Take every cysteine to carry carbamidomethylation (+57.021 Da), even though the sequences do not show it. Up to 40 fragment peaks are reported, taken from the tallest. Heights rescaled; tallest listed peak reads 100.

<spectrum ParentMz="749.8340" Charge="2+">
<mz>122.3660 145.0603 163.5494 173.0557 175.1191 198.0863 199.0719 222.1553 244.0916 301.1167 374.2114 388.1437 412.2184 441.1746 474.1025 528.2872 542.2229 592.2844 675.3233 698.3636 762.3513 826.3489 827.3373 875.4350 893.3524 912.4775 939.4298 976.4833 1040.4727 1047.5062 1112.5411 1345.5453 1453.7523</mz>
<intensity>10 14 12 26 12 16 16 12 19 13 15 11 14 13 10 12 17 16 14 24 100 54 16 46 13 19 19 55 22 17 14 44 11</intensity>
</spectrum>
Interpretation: DGAGSATLSM[+15.9949]AM[+15.9949]AGAR
Confidence: near certain
Modifications: oxidation on M10 and oxidation on M12
Molecular formula: C57H99N19O24S2
Calculated mass: 1497.6552 Da
Explained intensity: 66%
Source protein: Malate dehydrogenase (BJF96_g5591, A0A2J8CJ05)
Species: Verticillium dahliae
Order not shown by the fragments: D1-G2, S9-M10, A11-M12, A13-A15
Labelled peaks: 145.0603 (a2); 173.0557 (b2); 175.1191 (y1); 244.0916 (b3); 301.1167 (b4); 374.2114 (y4); 388.1437 (b5); 441.1746 (b6-H2O); 528.2872 (y6-CH4SO); 542.2229 (b7-H2O); 592.2844 (y6); 675.3233 (y7-CH4SO); 762.3513 (y8-CH4SO); 826.3489 (y8); 875.4350 (y9-CH4SO); 939.4298 (y9); 976.4833 (y10-CH4SO); 1040.4727 (y10)

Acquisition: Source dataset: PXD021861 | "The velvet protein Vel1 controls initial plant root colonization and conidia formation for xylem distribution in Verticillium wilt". The sample was prepared from Verticillium dahliae JR2. The proteins were cleaved with trypsin. The instrument in this experiment was Q Exactive HF. Charge deconvolution was applied to those fragments whose charge was readable.